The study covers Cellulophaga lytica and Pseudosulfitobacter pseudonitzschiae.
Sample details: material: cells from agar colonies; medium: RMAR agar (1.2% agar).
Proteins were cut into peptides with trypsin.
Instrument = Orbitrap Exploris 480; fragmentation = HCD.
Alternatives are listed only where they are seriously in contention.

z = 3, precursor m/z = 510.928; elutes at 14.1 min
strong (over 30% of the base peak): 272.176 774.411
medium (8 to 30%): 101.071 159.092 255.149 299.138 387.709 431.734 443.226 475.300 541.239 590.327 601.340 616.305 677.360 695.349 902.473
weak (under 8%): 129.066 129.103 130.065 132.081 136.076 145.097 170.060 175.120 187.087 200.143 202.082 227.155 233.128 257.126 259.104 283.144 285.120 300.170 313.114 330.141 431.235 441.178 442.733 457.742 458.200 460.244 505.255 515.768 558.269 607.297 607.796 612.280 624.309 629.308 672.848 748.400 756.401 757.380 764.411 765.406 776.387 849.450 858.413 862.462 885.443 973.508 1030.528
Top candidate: WLSNGAQPSDTAKR
Reliability: 99%
Competing matches: none in contention
Theoretical neutral mass: 1529.7587 Da
Bond coverage: 10 of 13
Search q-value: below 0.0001
Protein match: Small ribosomal subunit protein bS16 (rpsP, F0RAW8)
Residues: 59-72
Protein's organism: Cellulophaga lytica
Residues the ladder does not order: S3-N4, T11-K13
Annotated peaks: y7 = 774.411; a2 = 272.176; y7 2+ = 387.709; imm W = 159.092; y12 2+ = 616.305; y6 = 677.360; imm Q = 101.071; y8-NH3 2+ = 443.226; y8 = 902.473; y4 = 475.300; y5 = 590.327; b5-NH3 = 541.239; b2 = 300.170; SNG internal = 259.104; y8-H2O 2+ = 442.733; SNGA internal = 330.141; y1 = 175.120; y8-NH3 = 885.443; b6-NH3 = 612.280; y12-NH3 2+ = 607.796; y13 2+ = 672.848; y7-H2O = 756.401; SN internal = 202.082; y10 2+ = 515.768; y7-NH3 = 757.380; y10 = 1030.528; GA internal = 129.066; GAQ internal = 257.126; b5 = 558.269; b6 = 629.308; y9 = 973.508; y12-H2O 2+ = 607.297; precursor-NH3 3+ = 505.255